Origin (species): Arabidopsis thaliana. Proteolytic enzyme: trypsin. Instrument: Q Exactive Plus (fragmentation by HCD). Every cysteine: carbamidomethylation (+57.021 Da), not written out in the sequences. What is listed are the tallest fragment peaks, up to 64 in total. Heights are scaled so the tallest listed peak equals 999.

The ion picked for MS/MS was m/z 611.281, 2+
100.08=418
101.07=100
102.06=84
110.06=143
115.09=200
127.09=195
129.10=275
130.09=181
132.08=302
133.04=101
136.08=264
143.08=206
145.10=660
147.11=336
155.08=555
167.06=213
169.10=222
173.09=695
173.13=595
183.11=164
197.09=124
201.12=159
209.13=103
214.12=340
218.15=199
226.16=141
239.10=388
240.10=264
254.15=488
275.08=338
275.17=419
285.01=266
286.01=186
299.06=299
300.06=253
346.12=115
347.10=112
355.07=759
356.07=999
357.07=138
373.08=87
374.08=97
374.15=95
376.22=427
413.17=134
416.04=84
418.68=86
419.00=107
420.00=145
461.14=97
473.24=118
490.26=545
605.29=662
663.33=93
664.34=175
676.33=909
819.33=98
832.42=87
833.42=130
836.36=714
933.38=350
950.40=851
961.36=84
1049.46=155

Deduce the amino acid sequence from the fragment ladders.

The precursor appears at m/z 611.281 with charge 2+; its neutral mass is 1220.547 Da.

Reading the y ions from the C-terminus, with water plus a proton (19.018) as the start:
y1 147.11: +128.09 = K
y2 218.15: +71.04 = A
y3 275.17: +57.02 = G
y4 376.22: +101.05 = T
y5 490.26: +114.04 = N
y6 605.29: +115.03 = D
y7 676.33: +71.04 = A
y8 836.36: +160.03 = C(+57.02)
y9 950.40: +114.04 = N
Step from the final y ion to the whole peptide (MH+): 271.15 = a gap that this step does not resolve

Partial sequence: [271.15]NCADNTGAK.

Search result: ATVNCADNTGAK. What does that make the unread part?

271.15 = ATV (calculated 271.153)
Peptide mass: 1220.546 Da (calculated).

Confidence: 99%
Peak identities:
ion	m/z
y1	147.11
y2	218.15
y3	275.17
y4	376.22
y5	490.26
y6	605.29
y7	676.33
y8	836.36
y8²⁺	418.68
y9	950.40
b2	173.09
y1-H2O	129.10
y1-NH3	130.09
y2-NH3	201.12
y5-NH3	473.24
y8-NH3	819.33
y9-NH3	933.38
b2-H2O	155.08
b3-H2O	254.15
a2	145.10
int. VN	214.12
int. NC	275.08
int. NCA	346.12
int. CAD	347.10
int. VNC	374.15
int. NCAD	461.14
imm C(cam)	133.04